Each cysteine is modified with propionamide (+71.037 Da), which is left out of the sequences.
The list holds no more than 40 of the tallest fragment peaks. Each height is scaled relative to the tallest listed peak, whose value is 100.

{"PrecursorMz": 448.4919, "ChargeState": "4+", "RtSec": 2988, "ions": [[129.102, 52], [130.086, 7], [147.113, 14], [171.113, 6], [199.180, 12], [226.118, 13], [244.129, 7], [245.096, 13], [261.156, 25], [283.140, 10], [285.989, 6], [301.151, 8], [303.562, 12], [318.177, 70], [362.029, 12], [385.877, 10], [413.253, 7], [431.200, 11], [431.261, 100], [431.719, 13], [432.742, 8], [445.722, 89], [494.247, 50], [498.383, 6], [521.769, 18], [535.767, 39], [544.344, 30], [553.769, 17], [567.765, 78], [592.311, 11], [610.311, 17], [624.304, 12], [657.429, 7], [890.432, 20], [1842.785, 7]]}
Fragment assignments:
147.113 → y1 +K
261.156 → y2 +N
318.177 → y3 +G
431.261 → y4 +I
544.344 → y5 +L
657.429 → y6 +I
890.432 → b7
445.722 → b7²⁺
494.247 → b8²⁺ +P
567.765 → b9²⁺ +M[Oxidation]
624.304 → b10²⁺ +I
129.102 → y1-H2O
130.086 → y1-NH3
244.129 → y2-NH3
301.151 → y3-NH3
413.253 → y4-H2O
171.113 → int(IG)
245.096 → int(PM[Oxidation])
Assignment: VKDRDEFPM[Oxidation]ILIGNK
Assignment confidence: 0.99
Not ruled out: -
Elemental formula: C79H131N21O24S | Monoisotopic mass: 1789.9397 Da | Mass error: -0.6 ppm | Explained intensity: 73% | Backbone bonds with an ion: 8 of 14 | Residues whose order the peaks leave open: V1-F7

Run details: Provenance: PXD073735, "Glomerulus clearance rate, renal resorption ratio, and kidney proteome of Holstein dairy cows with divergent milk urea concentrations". Sample organism: Bos taurus. Enzymatic digestion was performed using trypsin. Acquisition was done on Q Exactive HF.